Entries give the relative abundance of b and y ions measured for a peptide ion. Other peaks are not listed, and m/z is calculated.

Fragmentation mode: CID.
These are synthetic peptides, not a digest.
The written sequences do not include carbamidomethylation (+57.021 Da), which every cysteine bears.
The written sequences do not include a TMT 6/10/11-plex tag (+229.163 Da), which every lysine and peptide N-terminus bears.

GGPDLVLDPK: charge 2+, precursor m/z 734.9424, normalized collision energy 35
376.276	3	y1
473.328	89	y2
556.293	17	b4
588.355	1	y3
669.377	4	b5
701.440	2	y4
768.445	6	b6
800.508	1	y5
881.529	4	b7
913.592	8	y6
996.556	100	b8

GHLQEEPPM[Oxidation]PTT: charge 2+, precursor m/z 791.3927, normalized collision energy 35
318.166	11	y3
424.251	3	b2
462.243	3	b6++
465.201	2	y4
510.769	11	b7++
537.335	5	b3
559.296	6	b8++
562.254	15	y5
632.813	52	b9++
648.300	3	y11++
659.307	74	y6
665.393	5	b4
681.340	21	b10++
731.864	42	b11++
923.478	100	b6
1020.531	6	b7
1045.451	2	y9
1158.535	2	y10
1264.619	35	b9

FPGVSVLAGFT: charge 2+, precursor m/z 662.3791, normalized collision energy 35
267.134	12	y2
324.155	4	y3
377.239	100	b1
395.193	12	y4
474.291	8	b2
508.277	52	y5
531.313	24	b3
607.345	32	y6
630.381	52	b4
717.413	24	b5
816.482	44	b6
850.467	4	y9
929.566	24	b7
947.520	92	y10
1000.603	40	b8
1057.624	40	b9

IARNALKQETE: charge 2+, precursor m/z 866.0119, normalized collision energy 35
343.254	8	b1
414.291	4	b2
570.393	13	b3
613.411	26	b7++
659.370	3	y9++
677.440	50	b8++
684.435	7	b4
694.888	5	y10++
741.961	100	b9++
755.473	10	b5
792.485	68	b10++
868.557	2	b6
976.551	9	y6
1047.588	10	y7
1161.631	18	y8
1225.814	8	b7
1317.732	2	y9
1353.873	2	b8
1388.770	7	y10